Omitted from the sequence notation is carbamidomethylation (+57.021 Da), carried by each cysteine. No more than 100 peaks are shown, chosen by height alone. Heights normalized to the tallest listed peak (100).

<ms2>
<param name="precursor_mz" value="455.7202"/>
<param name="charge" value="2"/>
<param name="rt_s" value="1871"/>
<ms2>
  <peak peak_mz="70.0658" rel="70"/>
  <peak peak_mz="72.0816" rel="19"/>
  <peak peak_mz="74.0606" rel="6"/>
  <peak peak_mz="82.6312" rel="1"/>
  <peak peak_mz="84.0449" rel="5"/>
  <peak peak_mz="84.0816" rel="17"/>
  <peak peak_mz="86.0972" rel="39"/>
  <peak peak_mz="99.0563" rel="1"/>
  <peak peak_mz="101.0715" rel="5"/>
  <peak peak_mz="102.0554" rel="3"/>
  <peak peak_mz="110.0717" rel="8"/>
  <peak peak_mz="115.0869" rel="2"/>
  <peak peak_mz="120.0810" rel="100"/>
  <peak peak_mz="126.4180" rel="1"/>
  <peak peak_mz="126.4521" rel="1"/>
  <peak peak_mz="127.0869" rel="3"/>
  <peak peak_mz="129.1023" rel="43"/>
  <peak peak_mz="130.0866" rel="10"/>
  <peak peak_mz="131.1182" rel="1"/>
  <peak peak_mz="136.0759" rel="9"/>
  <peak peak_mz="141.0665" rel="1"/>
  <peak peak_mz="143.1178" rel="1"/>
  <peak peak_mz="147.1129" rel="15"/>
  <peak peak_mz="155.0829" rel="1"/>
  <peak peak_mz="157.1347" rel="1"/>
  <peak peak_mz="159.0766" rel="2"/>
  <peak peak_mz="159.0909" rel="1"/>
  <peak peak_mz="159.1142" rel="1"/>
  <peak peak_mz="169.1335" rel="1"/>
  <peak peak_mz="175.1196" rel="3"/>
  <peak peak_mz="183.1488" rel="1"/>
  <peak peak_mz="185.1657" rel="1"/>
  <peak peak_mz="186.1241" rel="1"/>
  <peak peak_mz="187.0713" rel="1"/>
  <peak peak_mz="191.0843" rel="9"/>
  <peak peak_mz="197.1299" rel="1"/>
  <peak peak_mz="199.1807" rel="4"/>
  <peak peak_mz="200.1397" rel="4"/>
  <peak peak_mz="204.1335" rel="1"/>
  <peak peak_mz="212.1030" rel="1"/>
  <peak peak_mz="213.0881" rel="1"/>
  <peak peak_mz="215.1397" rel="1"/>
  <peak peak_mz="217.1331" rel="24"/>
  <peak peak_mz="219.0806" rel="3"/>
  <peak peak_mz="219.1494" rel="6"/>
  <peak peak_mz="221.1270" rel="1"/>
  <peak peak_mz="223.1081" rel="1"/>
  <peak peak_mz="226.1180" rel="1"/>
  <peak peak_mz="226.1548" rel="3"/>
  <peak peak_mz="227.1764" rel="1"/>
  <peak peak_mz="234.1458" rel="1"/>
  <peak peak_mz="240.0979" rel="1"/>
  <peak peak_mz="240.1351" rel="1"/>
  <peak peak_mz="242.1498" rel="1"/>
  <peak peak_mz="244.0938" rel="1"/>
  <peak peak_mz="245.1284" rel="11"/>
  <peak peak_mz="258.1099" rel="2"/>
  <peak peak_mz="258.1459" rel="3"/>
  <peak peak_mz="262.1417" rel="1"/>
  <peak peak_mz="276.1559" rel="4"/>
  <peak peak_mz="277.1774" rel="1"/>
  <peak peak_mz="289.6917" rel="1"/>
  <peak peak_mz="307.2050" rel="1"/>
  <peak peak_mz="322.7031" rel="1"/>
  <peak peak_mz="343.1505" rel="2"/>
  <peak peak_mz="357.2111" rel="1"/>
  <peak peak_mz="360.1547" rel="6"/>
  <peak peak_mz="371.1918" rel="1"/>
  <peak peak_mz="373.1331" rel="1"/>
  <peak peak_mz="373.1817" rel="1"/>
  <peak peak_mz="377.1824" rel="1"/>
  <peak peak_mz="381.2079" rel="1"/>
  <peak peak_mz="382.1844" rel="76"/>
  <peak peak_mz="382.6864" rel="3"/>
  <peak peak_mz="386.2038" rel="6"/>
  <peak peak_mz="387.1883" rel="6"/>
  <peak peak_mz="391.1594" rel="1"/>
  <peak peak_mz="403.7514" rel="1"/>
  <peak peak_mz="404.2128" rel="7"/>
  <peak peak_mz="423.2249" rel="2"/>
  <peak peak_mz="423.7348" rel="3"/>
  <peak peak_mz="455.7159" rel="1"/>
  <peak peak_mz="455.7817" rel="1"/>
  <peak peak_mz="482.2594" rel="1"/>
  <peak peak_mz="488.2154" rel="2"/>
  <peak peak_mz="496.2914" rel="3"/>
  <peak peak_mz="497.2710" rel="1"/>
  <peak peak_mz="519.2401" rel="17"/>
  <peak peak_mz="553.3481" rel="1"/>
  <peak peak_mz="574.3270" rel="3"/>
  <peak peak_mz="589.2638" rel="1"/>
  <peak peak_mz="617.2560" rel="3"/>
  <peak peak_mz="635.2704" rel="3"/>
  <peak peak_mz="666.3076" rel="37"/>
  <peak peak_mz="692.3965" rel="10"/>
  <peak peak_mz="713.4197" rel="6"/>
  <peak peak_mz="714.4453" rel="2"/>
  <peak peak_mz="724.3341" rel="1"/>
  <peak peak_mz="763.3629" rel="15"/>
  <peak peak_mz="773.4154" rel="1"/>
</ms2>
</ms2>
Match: FPFDQEK
P(correct): 0.99
Also possible: none found
Monoisotopic mass: 909.4232 Da | Error: +2.9 ppm | Matched intensity: 71% | Bond coverage: 6 of 6 | Protein match: Protein disulfide-isomerase (SMACR_00384, A0A8S8ZR77) | Organism: Sordaria macrospora
Peak identities:
- 147.1129: y1
- 276.1559: y2
- 404.2128: y3
- 519.2401: y4
- 666.3076: y5
- 763.3629: y6
- 382.1844: y6^2+
- 245.1284: b2
- 129.1023: y1-H2O
- 130.0866: y1-NH3
- 258.1459: y2-H2O
- 386.2038: y3-H2O
- 387.1883: y3-NH3
- 373.1817: y6-H2O^2+
- 217.1331: a2
- 455.7159: p^2+
- 240.0979: int(QE-H2O)
- 244.0938: int(DQ)
- 258.1099: int(QE)
- 360.1547: int(PFD)
- 373.1331: int(DQE)
- 391.1594: int(FDQ)
- 488.2154: int(PFDQ)
- 617.2560: int(PFDQE)
- 70.0658: P immonium
- 84.0449: E-H2O immonium
- 84.0816: K-NH3 immonium
- 101.0715: Q immonium
- 102.0554: E immonium
- 120.0810: F immonium
- 382.6864: y6^2+ iso1

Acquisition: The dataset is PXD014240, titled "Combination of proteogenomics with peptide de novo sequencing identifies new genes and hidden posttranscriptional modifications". Material from Sordaria macrospora was analysed. Recorded for this sample: strain: R19027 (wild type); genotype: wild type; genome: PRJNA391581; material: mycelium; time: 7 days; medium: BMM liquid medium; method: trypsin digestion, pH 8. Enzyme used for proteolysis: trypsin.